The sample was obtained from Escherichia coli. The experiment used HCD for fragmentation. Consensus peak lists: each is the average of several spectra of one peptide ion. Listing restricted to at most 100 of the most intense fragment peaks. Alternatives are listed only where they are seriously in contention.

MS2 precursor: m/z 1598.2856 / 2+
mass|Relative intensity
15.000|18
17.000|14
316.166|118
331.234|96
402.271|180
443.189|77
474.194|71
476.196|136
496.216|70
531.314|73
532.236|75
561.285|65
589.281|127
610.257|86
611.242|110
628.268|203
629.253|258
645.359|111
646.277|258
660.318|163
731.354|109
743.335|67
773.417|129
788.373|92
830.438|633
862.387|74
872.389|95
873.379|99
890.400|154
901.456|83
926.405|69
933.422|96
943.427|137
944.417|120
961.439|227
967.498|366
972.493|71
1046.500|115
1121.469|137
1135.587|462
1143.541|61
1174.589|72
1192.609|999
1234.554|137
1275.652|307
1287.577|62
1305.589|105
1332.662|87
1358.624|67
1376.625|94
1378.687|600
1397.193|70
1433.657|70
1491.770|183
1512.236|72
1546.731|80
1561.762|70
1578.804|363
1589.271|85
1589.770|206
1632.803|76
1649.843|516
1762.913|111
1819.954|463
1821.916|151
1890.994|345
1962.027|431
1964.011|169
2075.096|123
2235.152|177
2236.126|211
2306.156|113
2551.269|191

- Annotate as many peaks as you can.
  - 331.234: y3
- 402.271: y4
- 531.314: y5
- 645.359: y6
- 773.417: y8
- 830.438: y9
- 967.498: y10
- 1135.587: y12
- 1192.609: y13
- 1378.687: y14
- 1491.770: y15
- 1578.804: y16
- 1649.843: y17
- 1762.913: y18
- 1819.954: y19
- 1890.994: y20
- 1962.027: y21
- 2075.096: y22
- 2235.152: y23
- 2306.156: y24
- 1275.652: y26 2+
- 1332.662: y27 2+
- 1512.236: y32 2+
- 532.236: b7
- 646.277: b8
- 743.335: b9
- 890.400: b10
- 961.439: b11
- 1121.469: b12
- 1234.554: b13
- 1305.589: b14
- 1376.625: b15
- 1433.657: b16
- 1546.731: b17
- 1174.589: y13-H2O
- 1632.803: y17-NH3
- 443.189: b6-H2O
- 628.268: b8-H2O
- 629.253: b8-NH3
- 872.389: b10-H2O
- 873.379: b10-NH3
- 943.427: b11-H2O
- 944.417: b11-NH3
- 1287.577: b14-H2O
- 1358.624: b15-H2O
- 1589.271: p-H2O 2+
- 1589.770: p-NH3 2+
- 316.166: int(PFA)
- 476.196: int(PFAC(cam))
- 589.281: int(PFAC(cam)I)
- 660.318: int(PFAC(cam)IA)
- 2236.126: y23 isotope

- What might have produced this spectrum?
  #1 TAGSSGANPFAC(cam)IAAGIASLWGPAHGGANEAALK (99%)

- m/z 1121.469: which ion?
  It is b12 at m/z 1121.469: the first 12 residues (TAGSSGANPFAC), charge 1+.

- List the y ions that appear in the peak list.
  y3, y4, y5, y6, y8, y9, y10, y12, y13, y14, y15, y16, y17, y18, y19, y20, y21, y22, y23, y24, y26, y27 and y32.